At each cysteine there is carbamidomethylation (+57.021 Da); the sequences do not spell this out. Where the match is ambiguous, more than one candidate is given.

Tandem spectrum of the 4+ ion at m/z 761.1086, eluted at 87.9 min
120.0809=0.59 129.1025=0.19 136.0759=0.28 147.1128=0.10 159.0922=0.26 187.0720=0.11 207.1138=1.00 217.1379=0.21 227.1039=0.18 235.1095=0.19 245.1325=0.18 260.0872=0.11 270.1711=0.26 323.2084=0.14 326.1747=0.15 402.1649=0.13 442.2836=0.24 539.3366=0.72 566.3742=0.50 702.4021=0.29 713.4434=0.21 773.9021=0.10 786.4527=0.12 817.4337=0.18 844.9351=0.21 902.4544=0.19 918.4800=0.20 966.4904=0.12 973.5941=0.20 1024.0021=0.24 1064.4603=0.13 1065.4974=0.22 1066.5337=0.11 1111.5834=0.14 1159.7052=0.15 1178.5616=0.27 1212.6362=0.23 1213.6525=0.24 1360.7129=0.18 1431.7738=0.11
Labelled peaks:
442.2836,y4
539.3366,y5
270.1711,y5 2+
702.4021,y6
817.4337,y7
918.4800,y8
260.0872,b3
402.1649,b5
1066.5337,y19-NH3 2+
120.0809,Imm-F
136.0759,Imm-Y
Interpretation: SGDAAMVNM[+15.9949]EPSKPM[+15.9949]VVEAFTDYPPLGR - tentative, 40%; SGDAAM[+15.9949]VNMEPSKPM[+15.9949]VVEAFTDYPPLGR - speculative, 25%; SGDAAM[+15.9949]VNM[+15.9949]EPSKPMVVEAFTDYPPLGR - speculative, 25%
The site of the modification is ambiguous.
Protein: Elongation factor 1-alpha (TGME49_286420, A0A125YKL3) | Precursor neutral mass: 3040.405 Da

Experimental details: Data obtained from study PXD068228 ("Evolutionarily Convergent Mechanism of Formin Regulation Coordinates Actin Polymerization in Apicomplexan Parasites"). Organism: Toxoplasma gondii ME49. Recorded for this sample: strain: ME49; extract: in-gel tryptic digest. Digestion enzyme: trypsin. Analysis was carried out on Orbitrap Eclipse.